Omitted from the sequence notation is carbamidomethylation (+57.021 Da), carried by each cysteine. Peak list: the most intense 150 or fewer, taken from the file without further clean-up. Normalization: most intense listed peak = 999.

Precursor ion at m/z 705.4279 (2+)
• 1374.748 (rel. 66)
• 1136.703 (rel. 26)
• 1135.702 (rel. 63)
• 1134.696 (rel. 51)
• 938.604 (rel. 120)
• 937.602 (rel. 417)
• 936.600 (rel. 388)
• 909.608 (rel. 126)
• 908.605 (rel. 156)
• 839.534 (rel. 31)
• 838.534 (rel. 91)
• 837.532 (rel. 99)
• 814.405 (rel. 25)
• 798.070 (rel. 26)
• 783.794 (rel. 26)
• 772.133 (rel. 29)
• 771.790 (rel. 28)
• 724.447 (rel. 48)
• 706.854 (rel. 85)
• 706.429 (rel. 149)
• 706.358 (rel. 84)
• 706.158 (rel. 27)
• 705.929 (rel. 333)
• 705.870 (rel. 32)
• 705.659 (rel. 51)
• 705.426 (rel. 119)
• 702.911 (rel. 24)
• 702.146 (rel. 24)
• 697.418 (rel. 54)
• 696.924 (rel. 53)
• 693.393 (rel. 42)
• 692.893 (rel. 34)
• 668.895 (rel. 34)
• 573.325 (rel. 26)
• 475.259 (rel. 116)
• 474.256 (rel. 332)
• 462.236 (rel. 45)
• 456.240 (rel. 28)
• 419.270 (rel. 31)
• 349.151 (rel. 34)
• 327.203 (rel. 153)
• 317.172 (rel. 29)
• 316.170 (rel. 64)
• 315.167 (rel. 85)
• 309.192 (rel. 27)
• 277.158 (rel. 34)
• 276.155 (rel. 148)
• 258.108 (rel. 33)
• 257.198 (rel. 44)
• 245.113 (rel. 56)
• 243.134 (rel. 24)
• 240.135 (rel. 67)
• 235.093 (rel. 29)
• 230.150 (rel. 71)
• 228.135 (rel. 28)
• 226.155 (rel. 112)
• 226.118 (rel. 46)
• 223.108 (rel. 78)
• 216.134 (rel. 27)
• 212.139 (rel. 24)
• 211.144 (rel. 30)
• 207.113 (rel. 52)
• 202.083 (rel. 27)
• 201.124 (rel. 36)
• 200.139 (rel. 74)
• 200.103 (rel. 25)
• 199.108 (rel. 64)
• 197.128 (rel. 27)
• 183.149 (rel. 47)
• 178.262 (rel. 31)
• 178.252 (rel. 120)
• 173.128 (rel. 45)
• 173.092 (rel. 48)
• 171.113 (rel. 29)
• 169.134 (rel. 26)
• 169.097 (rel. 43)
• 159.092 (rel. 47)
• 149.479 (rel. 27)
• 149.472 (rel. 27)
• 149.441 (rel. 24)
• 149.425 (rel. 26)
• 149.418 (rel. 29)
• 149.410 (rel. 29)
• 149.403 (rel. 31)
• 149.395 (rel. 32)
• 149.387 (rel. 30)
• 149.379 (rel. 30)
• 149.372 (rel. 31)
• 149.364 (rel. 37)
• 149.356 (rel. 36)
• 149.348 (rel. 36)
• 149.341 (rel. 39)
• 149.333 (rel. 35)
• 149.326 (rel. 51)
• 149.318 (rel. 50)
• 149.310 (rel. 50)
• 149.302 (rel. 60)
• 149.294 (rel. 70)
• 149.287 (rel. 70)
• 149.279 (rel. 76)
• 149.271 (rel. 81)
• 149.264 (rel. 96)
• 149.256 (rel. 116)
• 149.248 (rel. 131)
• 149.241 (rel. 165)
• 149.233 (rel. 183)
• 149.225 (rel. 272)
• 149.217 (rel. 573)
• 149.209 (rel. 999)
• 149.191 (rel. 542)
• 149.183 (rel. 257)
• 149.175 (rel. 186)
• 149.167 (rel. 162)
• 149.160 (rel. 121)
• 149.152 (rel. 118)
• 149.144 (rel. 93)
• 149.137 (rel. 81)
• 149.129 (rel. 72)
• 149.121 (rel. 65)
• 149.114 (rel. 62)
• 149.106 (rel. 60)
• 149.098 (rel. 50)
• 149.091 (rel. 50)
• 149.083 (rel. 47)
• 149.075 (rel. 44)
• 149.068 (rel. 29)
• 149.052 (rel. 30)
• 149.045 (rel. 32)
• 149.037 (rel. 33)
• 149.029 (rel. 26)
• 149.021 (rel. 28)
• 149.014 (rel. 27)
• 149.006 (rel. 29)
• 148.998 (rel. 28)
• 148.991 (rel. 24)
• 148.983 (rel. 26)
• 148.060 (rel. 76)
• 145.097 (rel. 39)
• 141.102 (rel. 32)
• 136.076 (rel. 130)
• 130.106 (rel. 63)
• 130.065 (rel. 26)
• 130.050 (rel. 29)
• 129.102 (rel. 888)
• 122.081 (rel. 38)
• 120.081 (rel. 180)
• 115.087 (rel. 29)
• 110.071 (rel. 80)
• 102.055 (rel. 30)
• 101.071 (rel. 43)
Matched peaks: 148.060 = y1 +E | 276.155 = y2 +K | 474.256 = y4 +PT | 573.325 = y5 +V | 200.103 = b2 +QA | 724.447 = b7 | 837.532 = b8 +L | 419.270 = b8^2+ | 936.600 = b9 +V | 1134.696 = b11 +PT | 130.050 = y1-H2O | 101.071 = a1 | 908.605 = a9 | 705.426 = parent^2+ | 102.055 = E immonium | 277.158 = y2 isotope | 475.259 = y4 isotope | 838.534 = b8 isotope | 839.534 = b8 2nd isotope | 909.608 = a9 isotope | 937.602 = b9 isotope | 938.604 = b9 2nd isotope | 1135.702 = b11 isotope | 1136.703 = b11 2nd isotope
Proposed peptides:
- QAVRGLVLVPTKE - 0.90
PTMs: none | Theoretical neutral mass: 1408.8402 Da | Explained intensity: 20% | Bonds covered: 6 of 12 | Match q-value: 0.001 | Organism: Homo sapiens | Residues whose order the peaks leave open: Q1-A2, V3-V7, P10-T11

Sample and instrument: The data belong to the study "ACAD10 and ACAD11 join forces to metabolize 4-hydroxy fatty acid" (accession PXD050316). Source species: Homo sapiens. The study examines how ACAD10 and ACAD11 metabolize 4-hydroxy fatty acids and how ACAD10 is internally cleaved during maturation. This dataset contains proteomic analysis of HA-tagged ACAD10 pulled down from HepG2 cells, used to map the internal cleavage site of ACAD10 by searching with trypsin or GluC (semi-specific) digestion settings. Sample conditions: material: cell lysate affinity pull-down; extract: anti-HA pull-down. Proteolysis: Glu-C. Instrument and fragmentation method: Orbitrap Fusion Lumos, HCD.